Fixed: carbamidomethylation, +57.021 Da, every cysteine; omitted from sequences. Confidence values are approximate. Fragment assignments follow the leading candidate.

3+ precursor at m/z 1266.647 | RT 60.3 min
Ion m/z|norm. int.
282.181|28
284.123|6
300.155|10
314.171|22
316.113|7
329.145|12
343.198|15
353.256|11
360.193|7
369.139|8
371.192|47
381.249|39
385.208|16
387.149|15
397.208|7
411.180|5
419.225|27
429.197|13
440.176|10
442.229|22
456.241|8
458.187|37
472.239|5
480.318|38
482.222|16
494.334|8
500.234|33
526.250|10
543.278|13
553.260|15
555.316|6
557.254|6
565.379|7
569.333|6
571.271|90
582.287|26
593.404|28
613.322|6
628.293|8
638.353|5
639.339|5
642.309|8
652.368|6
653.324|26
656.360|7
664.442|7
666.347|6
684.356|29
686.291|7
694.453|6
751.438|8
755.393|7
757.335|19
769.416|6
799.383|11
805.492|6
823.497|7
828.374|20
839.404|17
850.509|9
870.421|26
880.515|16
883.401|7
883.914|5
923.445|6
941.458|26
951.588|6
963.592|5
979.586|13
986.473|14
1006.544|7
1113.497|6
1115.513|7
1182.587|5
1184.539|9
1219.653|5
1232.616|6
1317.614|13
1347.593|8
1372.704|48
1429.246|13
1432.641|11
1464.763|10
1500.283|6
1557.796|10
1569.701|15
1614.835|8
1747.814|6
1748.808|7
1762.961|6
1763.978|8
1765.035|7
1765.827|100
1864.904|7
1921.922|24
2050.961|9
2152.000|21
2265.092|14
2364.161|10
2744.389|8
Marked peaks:
282.181 → internal AIP
300.155 → internal AID
314.171 → internal AIE
343.198 → a4
371.192 → b4
381.249 → internal PLAV
385.208 → internal AAIE
419.225 → y4
429.197 → internal EAID
472.239 → a5
480.318 → internal PLAVV
482.222 → b5-H2O
500.234 → b5
543.278 → a6
553.260 → b6-H2O
571.271 → b6
582.287 → y5
593.404 → internal PLAVVI
653.324 → y6
656.360 → a7
666.347 → b7-H2O
684.356 → b7
799.383 → b8
839.404 → y7
870.421 → b9
923.445 → b10-H2O
941.458 → b10
986.473 → y8
1115.513 → y9
1182.587 → y21^2
1317.614 → y11
1372.704 → y25^2
1429.246 → y26^2
1432.641 → y12
1464.763 → y27^2
1500.283 → y28^2
1557.796 → y29^2
1569.701 → y13
1747.814 → y15-H2O
1748.808 → y15-NH3
1765.827 → y15
1864.904 → y16
1921.922 → y17
2050.961 → y18
2152.000 → y19
2265.092 → y20
2364.161 → y21
2744.389 → y25
First choice: DAAIEAIDAAIPLAVVITEGVPVHDTTEFWAYGQSK [0.99]
Mods: none
Intensity explained: 68%
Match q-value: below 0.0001
Protein's organism: Frankia alni

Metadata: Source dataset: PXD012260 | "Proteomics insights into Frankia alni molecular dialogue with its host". The sample was obtained from Frankia alni ACN14a. Proteolysis was carried out with trypsin. Spectrometer: Q Exactive.